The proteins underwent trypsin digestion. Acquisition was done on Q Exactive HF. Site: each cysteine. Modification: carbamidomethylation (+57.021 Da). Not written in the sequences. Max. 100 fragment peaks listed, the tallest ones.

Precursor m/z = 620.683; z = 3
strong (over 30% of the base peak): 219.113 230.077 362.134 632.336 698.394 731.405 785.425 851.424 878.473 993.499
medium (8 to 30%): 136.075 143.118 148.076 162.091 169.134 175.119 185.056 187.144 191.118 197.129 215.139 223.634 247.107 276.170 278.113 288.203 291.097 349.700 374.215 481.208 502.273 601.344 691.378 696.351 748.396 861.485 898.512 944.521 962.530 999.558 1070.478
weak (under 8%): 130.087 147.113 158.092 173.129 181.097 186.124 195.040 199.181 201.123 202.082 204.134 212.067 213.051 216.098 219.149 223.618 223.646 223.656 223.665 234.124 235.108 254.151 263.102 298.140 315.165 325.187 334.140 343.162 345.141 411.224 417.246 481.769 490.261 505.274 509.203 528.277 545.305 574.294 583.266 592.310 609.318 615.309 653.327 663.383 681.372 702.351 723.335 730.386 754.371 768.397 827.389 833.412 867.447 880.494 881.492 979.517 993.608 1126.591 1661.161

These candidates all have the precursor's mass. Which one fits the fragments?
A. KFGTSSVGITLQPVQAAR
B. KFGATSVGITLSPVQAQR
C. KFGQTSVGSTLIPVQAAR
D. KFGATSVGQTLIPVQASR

B, i.e. KFGATSVGITLSPVQAQR. Matches (b and y ions) = 2 for A, 17 for B, 4 for C and 6 for D.

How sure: very high
Matched peaks:
* 158.09 = y1-NH3
* 175.12 = y1
* 276.17 = b2
* 325.19 = int. PVQ
* 349.70 = y6(2+)
* 374.22 = y3
* 481.77 = b10(2+)
* 502.27 = y4
* 505.27 = b5
* 574.29 = b6-H2O
* 592.31 = b6
* 601.34 = y5
* 663.38 = a7
* 681.37 = y6-NH3
* 691.38 = b7
* 698.39 = y6
* 730.39 = b8-H2O
* 748.40 = b8
* 768.40 = y7-NH3
* 785.43 = y7
* 861.49 = b9
* 880.49 = y8-H2O
* 881.49 = y8-H2O isotope
* 898.51 = y8
* 944.52 = b10-H2O
* 962.53 = b10
* 999.56 = y9